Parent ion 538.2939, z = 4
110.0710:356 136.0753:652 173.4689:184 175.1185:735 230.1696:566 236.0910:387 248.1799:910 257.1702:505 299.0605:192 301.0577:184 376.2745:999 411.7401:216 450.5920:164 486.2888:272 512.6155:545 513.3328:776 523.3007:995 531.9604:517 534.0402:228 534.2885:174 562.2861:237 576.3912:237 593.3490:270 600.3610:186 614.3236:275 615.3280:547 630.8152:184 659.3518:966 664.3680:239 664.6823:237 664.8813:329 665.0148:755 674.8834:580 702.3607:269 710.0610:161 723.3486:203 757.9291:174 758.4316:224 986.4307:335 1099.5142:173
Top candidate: [TMT6plex]-ANAESVENIK[TMT6plex]PQVDR and a sodium ion in place of a proton (+21.982 Da), position not fixed by the fragments (weak)
Precursor neutral mass: 2149.146 Da
Fragment matches:
110.0710 356 none
136.0753 652 none
173.4689 184 none
175.1185 735 y1
230.1696 566 cleaved tag
236.0910 387 none
248.1799 910 none
257.1702 505 none
299.0605 192 none
301.0577 184 none
376.2745 999 none
411.7401 216 none
450.5920 164 none
486.2888 272 b3
512.6155 545 y11+++
513.3328 776 none
523.3007 995 none
531.9604 517 none
534.0402 228 precursor-NH3++++
534.2885 174 precursor-NH3++++ isotope
562.2861 237 none
576.3912 237 none
593.3490 270 none
600.3610 186 none
614.3236 275 y5
615.3280 547 b4
630.8152 184 none
659.3518 966 none
664.3680 239 none
664.6823 237 none
664.8813 329 none
665.0148 755 none
674.8834 580 none
702.3607 269 b5
710.0610 161 none
723.3486 203 none
757.9291 174 none
758.4316 224 none
986.4307 335 none
1099.5142 173 none

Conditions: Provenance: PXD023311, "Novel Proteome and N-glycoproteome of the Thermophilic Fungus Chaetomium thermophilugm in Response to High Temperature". The sample derives from Thermochaetoides thermophila. Experimental condition: strain: CGMCC 3.17990; material: mycelium; medium: CCM medium; time: 3 days growth; temperature: 30, 50 and 55 °C mixed in one TMT set; fraction: 14. Proteolysis was carried out with trypsin. Recorded with HCD fragmentation (instrument: Q Exactive Plus).